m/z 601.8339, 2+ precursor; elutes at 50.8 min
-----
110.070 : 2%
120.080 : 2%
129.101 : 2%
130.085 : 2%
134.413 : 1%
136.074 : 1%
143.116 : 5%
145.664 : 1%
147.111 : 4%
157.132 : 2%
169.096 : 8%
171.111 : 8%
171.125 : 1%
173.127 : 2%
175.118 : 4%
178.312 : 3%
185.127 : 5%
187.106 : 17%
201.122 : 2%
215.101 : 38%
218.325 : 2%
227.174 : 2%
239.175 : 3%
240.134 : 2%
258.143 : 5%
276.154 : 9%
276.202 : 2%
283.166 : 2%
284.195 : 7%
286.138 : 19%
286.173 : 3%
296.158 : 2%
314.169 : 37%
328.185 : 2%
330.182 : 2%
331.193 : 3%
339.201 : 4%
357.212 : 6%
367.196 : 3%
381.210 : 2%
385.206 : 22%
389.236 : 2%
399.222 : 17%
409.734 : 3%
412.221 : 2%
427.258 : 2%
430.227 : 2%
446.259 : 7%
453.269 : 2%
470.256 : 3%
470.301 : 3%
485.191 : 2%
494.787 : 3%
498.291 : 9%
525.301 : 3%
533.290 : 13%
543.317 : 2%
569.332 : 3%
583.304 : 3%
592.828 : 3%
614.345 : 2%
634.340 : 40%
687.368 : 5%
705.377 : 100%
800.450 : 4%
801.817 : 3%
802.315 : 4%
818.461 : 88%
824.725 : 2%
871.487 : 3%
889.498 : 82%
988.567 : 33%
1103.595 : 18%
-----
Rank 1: VDVALATSGIEK, probability 99%
Modified residues: none
Formula: C52H91N13O19
Monoisotopic mass: 1201.6554 Da
Precursor mass error: -1.8 ppm
Cleavages seen: 11 of 11
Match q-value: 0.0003
Residues the ladder does not order: none
Annotated peaks:
| m/z | ion |
|---|---|
| 705.377 | y(7) |
| 818.461 | y(8) |
| 889.498 | y(9) |
| 634.340 | y(6) |
| 215.101 | b(2) |
| 314.169 | b(3) |
| 988.567 | y(10) |
| 385.206 | b(4) |
| 286.138 | int DVA |
| 1103.595 | y(11) |
| 399.222 | int DVAL |
| 187.106 | a(2) |
| 533.290 | y(5) |
| 498.291 | b(5) |
| 276.154 | y(2) |
| 171.111 | int VA |
| 446.259 | y(4) |
| 284.195 | int VAL |
| 357.212 | a(4) |
| 143.116 | int VA-CO |
| 687.368 | y(7)-H2O |
| 185.127 | int AL |
| 258.143 | y(2)-H2O |
| 800.450 | y(8)-H2O |
| 147.111 | y(1) |
| 592.828 | prec-H2O²⁺ |
| 871.487 | y(9)-H2O |
| 286.173 | a(3) |
| 409.734 | y(8)²⁺ |
| 494.787 | y(10)²⁺ |
| 569.332 | b(6) |
| 367.196 | b(4)-H2O |
| 129.101 | y(1)-H2O |
| 157.132 | int AL-CO |
| 389.236 | y(3) |
| 296.158 | b(3)-H2O |
| 130.085 | y(1)-NH3 |

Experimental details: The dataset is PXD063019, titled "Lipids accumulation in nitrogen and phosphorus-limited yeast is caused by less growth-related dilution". The study's record names Yarrowia lipolytica and Rhodotorula toruloides. Sample details: strain: IFO0880; material: cells; method: label-free data-dependent acquisition, Orbitrap Fusion Lumos. Digestion enzyme: trypsin. Note that fragmentation was by HCD.